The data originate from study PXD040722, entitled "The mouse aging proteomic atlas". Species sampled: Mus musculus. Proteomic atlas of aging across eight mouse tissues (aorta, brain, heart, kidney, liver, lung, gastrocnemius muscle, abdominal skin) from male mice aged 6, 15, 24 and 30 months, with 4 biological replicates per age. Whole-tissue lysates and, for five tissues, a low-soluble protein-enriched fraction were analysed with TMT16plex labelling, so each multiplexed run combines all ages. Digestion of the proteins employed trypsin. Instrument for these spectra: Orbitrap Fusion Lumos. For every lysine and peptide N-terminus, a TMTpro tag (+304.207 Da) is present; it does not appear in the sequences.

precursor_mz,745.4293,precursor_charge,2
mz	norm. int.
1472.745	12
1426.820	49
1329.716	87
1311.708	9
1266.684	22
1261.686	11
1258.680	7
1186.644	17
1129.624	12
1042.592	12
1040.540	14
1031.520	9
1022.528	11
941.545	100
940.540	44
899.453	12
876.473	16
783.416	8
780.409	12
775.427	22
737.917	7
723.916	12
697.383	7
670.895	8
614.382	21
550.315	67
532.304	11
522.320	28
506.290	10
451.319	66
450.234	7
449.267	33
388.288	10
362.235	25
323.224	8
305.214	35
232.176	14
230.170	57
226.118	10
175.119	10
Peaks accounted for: y1+ 451.319; y2+ 614.382; y5+ 940.540; b1+ 362.235; b2+ 449.267; b3+ 550.315; b5+ 775.427; b6+ 876.473; b3-H2O+ 532.304; a3+ 522.320; cleaved tag 305.214
Candidates:
1. GSTPQTYK	near certain
Intensity explained: 39% | Backbone bonds with an ion: 6 of 7 | Precursor neutral mass: 1488.844 Da | Residues whose order the peaks leave open: P4-Q5